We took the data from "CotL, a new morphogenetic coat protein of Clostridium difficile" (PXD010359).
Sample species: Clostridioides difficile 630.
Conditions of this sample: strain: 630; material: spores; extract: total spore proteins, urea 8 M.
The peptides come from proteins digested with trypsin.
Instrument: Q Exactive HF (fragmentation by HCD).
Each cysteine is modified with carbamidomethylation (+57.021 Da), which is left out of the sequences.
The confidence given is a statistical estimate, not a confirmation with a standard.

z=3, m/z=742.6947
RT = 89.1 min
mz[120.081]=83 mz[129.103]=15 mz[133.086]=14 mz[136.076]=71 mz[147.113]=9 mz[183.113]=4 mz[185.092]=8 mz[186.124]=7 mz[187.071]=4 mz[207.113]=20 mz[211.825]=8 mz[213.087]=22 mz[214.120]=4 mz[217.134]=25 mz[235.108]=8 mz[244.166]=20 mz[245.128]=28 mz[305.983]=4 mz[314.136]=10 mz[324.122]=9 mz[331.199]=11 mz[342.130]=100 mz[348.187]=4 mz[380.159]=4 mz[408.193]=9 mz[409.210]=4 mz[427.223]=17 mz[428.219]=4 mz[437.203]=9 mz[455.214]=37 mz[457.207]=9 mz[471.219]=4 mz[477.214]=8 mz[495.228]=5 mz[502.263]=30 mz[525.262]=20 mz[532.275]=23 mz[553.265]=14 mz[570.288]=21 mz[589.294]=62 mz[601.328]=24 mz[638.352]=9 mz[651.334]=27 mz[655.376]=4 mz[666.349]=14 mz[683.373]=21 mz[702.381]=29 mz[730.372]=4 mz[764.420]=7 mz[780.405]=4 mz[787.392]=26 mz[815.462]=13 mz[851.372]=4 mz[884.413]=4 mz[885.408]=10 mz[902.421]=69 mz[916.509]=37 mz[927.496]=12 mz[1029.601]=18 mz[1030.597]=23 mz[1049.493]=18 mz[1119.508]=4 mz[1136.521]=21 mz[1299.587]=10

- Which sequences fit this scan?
  LGGENVLPFYSFDGEVGNSPK (99%)

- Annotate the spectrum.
  120.08 (imm. F); 129.10 (y1-H2O); 136.08 (imm. Y); 147.11 (y1); 185.09 (internal SP); 187.07 (internal GE); 207.11 (internal SF-CO); 214.12 (y4-H2O++); 217.13 (internal PF-CO); 235.11 (internal SF); 244.17 (y2); 245.13 (internal PF); 331.20 (y3); 408.19 (internal PFY); 428.22 (y4-NH3); 471.22 (b5); 502.26 (y5); 553.27 (b6-NH3); 570.29 (b6); 601.33 (y6); 655.38 (a7); 666.35 (b7-NH3); 683.37 (b7); 730.37 (y7); 787.39 (y8); 884.41 (y9-H2O); 902.42 (y9); 927.50 (b9); 1049.49 (y10); 1136.52 (y11); 1299.59 (y12)

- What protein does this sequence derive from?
  Bifunctional carbon monoxide dehydrogenase/acetyl-CoA synthase, subunit delta (CD630_07250, Q189S1), residues 28 to 48.

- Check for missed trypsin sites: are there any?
  Zero missed sites.

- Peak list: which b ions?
  b5, b6, b7 and b9.